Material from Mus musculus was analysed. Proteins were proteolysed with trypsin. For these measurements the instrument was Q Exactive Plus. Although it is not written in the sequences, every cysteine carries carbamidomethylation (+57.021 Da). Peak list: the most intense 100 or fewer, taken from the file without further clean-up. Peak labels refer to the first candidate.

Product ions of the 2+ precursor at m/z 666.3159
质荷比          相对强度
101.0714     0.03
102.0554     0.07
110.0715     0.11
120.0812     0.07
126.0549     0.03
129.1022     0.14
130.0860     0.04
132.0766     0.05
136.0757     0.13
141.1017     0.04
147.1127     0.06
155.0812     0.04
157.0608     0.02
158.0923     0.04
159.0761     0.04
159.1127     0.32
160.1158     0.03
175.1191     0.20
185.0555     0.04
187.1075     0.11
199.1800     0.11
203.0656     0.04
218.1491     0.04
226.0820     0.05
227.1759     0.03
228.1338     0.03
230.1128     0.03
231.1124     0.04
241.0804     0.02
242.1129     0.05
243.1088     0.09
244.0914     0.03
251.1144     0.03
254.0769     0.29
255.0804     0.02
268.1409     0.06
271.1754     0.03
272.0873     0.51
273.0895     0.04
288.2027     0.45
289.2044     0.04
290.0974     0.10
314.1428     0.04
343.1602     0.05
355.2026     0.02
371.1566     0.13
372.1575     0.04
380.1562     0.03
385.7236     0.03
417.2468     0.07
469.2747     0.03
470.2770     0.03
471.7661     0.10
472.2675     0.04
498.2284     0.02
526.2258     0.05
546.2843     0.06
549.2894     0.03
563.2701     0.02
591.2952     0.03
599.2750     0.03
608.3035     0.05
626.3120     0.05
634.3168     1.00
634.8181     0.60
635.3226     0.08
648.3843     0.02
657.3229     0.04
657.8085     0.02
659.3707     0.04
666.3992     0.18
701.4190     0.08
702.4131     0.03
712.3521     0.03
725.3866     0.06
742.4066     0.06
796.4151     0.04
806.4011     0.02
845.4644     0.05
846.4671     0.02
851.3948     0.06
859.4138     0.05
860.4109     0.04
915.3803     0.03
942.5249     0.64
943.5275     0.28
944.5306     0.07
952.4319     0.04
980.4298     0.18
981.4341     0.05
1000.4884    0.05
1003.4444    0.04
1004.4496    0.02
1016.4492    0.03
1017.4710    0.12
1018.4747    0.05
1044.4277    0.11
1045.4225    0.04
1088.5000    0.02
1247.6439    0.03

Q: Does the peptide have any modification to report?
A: Reportable modification: yes; cyclisation to pyroglutamate on the N-terminus and oxidation on M5.

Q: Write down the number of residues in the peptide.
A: It contains 10 residues.

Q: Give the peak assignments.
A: y1 175.12 | y2 288.20 | y3 417.25 | y4 546.28 | y5 659.37 | y6 806.40 | b2 268.14 | b4 526.23 | b7 915.38 | b8 1044.43 | y1-NH3 158.09 | y2-NH3 271.18 | y6-CH4SO 742.41 | y8-CH4SO 1000.49 | b2-NH3 251.11 | b3-NH3 380.16 | b8-CH4SO 980.43 | a4 498.23 | precursor-CH4SO^2 634.32 | precursor-H2O^2 657.32 | precursor-NH3^2 657.81 | immonium Q 101.07 | immonium E 102.06 | y2 M+1 289.20 | precursor-CH4SO^2 M+1 634.82 | precursor-CH4SO^2 M+2 635.32 | b8-CH4SO M+1 981.43 | b8 M+1 1045.42

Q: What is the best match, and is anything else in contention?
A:
1. [Gln->pyro-Glu]-QREEM[Oxidation]LEEIR [99%]

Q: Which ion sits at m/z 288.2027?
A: It is y2 at m/z 288.2027: the last 2 residues (IR), charge 1+.

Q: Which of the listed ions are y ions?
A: y1, y2, y3, y4, y5 and y6.